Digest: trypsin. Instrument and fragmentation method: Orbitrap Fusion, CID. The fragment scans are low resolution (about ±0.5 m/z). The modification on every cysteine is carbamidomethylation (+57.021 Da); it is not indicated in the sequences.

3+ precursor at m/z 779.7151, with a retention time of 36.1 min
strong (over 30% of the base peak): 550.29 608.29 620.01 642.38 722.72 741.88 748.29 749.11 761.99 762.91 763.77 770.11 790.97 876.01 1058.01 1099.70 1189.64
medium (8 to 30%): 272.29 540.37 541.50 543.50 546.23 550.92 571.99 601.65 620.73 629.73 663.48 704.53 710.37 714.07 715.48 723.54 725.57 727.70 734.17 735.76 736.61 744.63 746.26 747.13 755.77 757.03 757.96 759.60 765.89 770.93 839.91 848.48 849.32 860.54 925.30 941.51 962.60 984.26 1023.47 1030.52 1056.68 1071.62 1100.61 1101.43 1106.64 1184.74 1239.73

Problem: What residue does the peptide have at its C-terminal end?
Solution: Lysine (K)

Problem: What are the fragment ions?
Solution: 608.29 [y5]; 1030.52 [y9]; 663.48 [y12²⁺ +HAS]; 770.11 [y15²⁺ +AAA]; 876.01 [y17²⁺ +PD]; 941.51 [b9]; 722.72 [b14²⁺]; 734.17 [y21³⁺ or y14²⁺]

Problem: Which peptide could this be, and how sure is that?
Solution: HSFTNPDAAAHASHGLDVAYQK (99%)